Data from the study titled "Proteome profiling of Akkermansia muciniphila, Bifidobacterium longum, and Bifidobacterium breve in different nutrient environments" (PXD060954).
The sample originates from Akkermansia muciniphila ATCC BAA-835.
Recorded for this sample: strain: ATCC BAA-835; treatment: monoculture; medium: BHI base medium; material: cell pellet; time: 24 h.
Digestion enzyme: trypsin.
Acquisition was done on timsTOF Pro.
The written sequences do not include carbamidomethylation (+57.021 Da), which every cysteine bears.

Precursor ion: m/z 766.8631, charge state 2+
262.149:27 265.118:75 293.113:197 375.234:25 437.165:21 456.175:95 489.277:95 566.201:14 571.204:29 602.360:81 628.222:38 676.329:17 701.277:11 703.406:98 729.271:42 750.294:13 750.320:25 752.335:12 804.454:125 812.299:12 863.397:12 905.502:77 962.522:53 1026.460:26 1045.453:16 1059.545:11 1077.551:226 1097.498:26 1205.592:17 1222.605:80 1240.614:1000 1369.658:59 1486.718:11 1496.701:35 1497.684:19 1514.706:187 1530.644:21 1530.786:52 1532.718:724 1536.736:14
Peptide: YEYN[Deamidated]GTTTLNISR
Confidence: high, 99%
Competing matches: none
Mass error: -2.5 ppm | Matched intensity: 87% | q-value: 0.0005 | Source protein: Outer membrane autotransporter barrel domain protein (Amuc_1283, B2URM3) | Protein positions: 1209-1221 | Precursor neutral mass: 1531.712 Da
Labelled peaks:
262.149:27[y2] 265.118:75[a2] 293.113:197[b2] 375.234:25[y3] 437.165:21[int(YN[Deamidated]GT)] 456.175:95[b3] 489.277:95[y4] 566.201:14[?] 571.204:29[b4] 602.360:81[y5] 628.222:38[b5] 676.329:17[y12-H2O++] 701.277:11[a6] 703.406:98[y6] 729.271:42[b6] 750.294:13[?] 750.320:25[?] 752.335:12[?] 804.454:125[y7] 812.299:12[b7-H2O] 863.397:12[?] 905.502:77[y8] 962.522:53[y9] 1026.460:26[?] 1045.453:16[?] 1059.545:11[y10-H2O] 1077.551:226[y10] 1097.498:26[?] 1205.592:17[?] 1222.605:80[y11-H2O] 1240.614:1000[y11] 1369.658:59[y12] 1486.718:11[?] 1496.701:35[?] 1497.684:19[?] 1514.706:187[?] 1530.644:21[?] 1530.786:52[?] 1532.718:724[prec] 1536.736:14[?]